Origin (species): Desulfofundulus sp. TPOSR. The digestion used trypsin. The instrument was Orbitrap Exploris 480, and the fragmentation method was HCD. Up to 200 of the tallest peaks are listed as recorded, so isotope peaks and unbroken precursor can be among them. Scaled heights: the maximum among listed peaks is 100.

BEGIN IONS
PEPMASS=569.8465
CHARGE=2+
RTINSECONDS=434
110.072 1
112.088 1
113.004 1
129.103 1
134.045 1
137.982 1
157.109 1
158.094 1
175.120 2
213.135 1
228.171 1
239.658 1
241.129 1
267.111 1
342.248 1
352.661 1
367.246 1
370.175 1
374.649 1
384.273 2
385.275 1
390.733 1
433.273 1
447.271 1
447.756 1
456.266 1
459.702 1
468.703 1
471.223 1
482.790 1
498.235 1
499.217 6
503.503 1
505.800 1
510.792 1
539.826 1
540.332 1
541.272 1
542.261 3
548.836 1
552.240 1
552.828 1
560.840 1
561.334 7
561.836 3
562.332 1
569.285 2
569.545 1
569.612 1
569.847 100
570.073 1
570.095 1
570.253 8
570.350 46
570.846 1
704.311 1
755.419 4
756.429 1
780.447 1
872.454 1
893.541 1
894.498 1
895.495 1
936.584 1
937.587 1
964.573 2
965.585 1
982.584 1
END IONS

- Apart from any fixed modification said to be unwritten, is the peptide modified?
  No modification to report.

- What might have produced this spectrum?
  #1 KVRPGAGNIAR, 98%

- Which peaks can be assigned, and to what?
  569.847 [precursor(2+)], 561.334 [precursor-NH3(2+)], 755.419 [y8], 561.836 [precursor-NH3(2+) iso1], 175.120 [y1], 384.273 [b3], 964.573 [b10], 756.429 [y8 iso1], 560.840 [precursor-H2O(2+)], 936.584 [a10], 112.088 [imm(R-NH3)], 894.498 [y9-NH3], 456.266 [y9(2+)], 505.800 [y10(2+)], 447.271 [b9(2+)], 780.447 [b8], 158.094 [y1-NH3], 562.332 [precursor-NH3(2+) iso2], 447.756 [y9-NH3(2+)], 937.587 [a10 iso1], 385.275 [b3 iso1], 893.541 [b9], 895.495 [y9-NH3 iso1], 390.733 [b8(2+)], 367.246 [b3-NH3], 157.109 [y1-H2O], 482.790 [b10(2+)], 228.171 [b2]

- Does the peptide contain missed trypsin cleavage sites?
  Missed after K1; count 1.

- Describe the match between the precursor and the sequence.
  The computed m/z is 569.8438; the error is therefore +4.7 ppm.